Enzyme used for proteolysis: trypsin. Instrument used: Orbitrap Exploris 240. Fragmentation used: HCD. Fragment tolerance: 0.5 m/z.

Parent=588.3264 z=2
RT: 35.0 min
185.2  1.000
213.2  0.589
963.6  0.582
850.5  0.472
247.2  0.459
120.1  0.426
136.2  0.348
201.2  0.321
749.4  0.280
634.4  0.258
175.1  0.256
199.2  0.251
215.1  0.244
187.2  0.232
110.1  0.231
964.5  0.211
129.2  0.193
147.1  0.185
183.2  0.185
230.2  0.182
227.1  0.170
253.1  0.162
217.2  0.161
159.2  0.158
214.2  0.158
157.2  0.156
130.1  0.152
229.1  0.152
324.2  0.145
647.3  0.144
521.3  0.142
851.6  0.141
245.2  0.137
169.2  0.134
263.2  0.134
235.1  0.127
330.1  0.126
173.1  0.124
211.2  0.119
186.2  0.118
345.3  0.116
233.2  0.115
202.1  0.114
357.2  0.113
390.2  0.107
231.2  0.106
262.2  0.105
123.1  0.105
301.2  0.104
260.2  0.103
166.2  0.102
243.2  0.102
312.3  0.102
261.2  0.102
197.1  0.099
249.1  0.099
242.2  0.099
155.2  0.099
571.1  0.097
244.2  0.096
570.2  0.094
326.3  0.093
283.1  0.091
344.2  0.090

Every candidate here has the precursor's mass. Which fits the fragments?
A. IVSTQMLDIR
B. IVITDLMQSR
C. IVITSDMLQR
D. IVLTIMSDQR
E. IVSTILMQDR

B = IVITDLMQSR. The counts of b and y ions that match are 5 for A, 10 for B, 6 for C, 6 for D and 3 for E.

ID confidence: 99%
Peak identities:
y1-H2O 157.2
y1 175.1
a2 185.2
b2 213.2
y2-NH3 245.2
y2 262.2
b3 326.3
y3 390.2
y4 521.3
y5 634.4
y6 749.4
y7 850.5
y7 M+1 851.6
y8 963.6
y8 M+1 964.5